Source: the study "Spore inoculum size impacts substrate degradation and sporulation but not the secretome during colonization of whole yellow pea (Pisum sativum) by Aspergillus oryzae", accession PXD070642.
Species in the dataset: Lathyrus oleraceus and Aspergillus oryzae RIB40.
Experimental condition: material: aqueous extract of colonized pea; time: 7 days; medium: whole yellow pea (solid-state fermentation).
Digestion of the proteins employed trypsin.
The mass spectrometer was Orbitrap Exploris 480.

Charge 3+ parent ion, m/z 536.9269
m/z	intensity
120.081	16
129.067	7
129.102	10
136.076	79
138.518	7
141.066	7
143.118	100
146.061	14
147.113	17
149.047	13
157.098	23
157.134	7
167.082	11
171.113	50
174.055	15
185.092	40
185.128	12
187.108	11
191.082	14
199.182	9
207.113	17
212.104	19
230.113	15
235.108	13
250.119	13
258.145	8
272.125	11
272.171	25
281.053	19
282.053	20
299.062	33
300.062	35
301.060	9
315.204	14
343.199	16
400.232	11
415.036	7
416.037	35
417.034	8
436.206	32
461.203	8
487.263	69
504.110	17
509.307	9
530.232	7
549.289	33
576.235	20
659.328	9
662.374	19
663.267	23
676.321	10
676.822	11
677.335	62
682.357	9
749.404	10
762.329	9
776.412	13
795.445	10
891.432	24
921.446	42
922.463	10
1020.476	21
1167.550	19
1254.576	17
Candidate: AVSPSFEDVW[Trp->Kynurenin]SQPR
ID confidence: 90%
Next best: none close
PTMs: oxidation to kynurenine on W10; Error: +0.5 ppm; Explained intensity: 39%; Bonds covered: 11 of 13; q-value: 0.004; Protein match: Catalase B (catB, Q877A8); Residues: 469-482; Organism: Aspergillus oryzae; Precursor neutral mass: 1607.759 Da
Peak assignments: 143.118 = a2, 487.263 = y4, 677.335 = y5, 171.113 = b2, 272.171 = y2, 891.432 = y7, 1020.476 = y8, 576.235 = int. PSFED, 1167.550 = y9, 1254.576 = y10, 120.081 = Imm-F, 776.412 = y6, 676.822 = y11^2 M+1, 272.125 = int. SPS, 400.232 = y3, 676.321 = y11^2, 659.328 = y5-H2O, 461.203 = int. PSFE, 258.145 = b3